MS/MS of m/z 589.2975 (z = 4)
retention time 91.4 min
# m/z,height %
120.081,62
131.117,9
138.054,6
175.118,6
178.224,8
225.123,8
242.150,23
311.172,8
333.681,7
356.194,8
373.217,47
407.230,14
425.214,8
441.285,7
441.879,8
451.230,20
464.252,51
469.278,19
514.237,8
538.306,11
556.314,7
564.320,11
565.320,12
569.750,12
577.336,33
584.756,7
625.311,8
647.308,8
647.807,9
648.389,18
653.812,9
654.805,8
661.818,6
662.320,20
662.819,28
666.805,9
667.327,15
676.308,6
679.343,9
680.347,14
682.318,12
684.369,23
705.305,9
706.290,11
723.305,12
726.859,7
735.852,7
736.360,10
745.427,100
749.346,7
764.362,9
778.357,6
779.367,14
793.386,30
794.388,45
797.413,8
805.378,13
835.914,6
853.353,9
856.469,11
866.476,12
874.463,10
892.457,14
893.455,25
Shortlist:
1) LQGGLSQLSFPLSVEPALGPYK + an iron(III) ion in place of three protons (+52.911 Da) (site open) - 90%
Assignments: y3 (407.230), y4 (464.252), y5 (577.336), y7 (745.427), y7^2 (373.217), y12^2 (662.320), y13^2 (735.852), y14^2 (779.367), y15^2 (835.914), b2 (242.150), b4 (356.194), b5 (469.278), b6 (556.314), b7 (684.369), b2-NH3 (225.123), b6-H2O (538.306), b9-H2O (866.476), a5 (441.285), immonium F (120.081), y12^2 M+1 (662.819), y13^2 M+1 (736.360)

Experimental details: Enzyme: trypsin. The instrument was Orbitrap Fusion Lumos, and the fragmentation method was HCD.